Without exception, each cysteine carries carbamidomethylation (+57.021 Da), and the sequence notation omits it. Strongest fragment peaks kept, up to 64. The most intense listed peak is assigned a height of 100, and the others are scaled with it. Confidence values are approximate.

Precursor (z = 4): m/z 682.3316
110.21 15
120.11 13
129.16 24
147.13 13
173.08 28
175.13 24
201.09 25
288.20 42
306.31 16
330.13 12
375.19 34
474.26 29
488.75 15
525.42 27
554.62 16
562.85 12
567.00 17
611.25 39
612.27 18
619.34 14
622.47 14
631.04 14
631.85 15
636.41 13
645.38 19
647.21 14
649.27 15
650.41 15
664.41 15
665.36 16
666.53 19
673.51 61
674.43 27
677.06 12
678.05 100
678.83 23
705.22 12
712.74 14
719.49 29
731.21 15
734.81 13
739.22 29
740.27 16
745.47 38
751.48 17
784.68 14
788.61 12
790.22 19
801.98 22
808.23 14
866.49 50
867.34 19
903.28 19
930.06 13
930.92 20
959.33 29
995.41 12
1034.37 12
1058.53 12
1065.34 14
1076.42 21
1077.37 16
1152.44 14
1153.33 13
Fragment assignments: imm. H (110.21), y1 (175.13), y5++ (306.31), y3 (375.19), y4 (474.26), y9++ (562.85), y5 (611.25), y5 isotope (612.27), y10++ (619.34), b10++ (645.38), p-H2O++++ (678.05), y12++ (719.49), y18+++ (734.81), y6 (739.22), y6 isotope (740.27), b12++ (745.47), b13++ (801.98), b6 (808.23), b14++ (866.49), y8 (995.41), b17++ (1058.53), b8 (1065.34), b9 (1152.44)
Call: (-17.03)-QEQRPWQESHAELEQQQHVISR, 0.99
PTMs: cyclisation to pyroglutamate on the N-terminus; Monoisotopic mass: 2725.2957 Da; Precursor error: +0.6 ppm; Share of listed intensity explained: 43%; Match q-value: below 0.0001; Measured neutral mass: 2725.297 Da

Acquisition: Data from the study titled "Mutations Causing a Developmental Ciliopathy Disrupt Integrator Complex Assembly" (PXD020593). Species listed for the study: Drosophila melanogaster and Homo sapiens. The sample: strain: S2. The proteins were cleaved with trypsin. MS/MS acquired on Orbitrap Fusion. Low-resolution MS/MS; allow 0.5 m/z on fragment masses.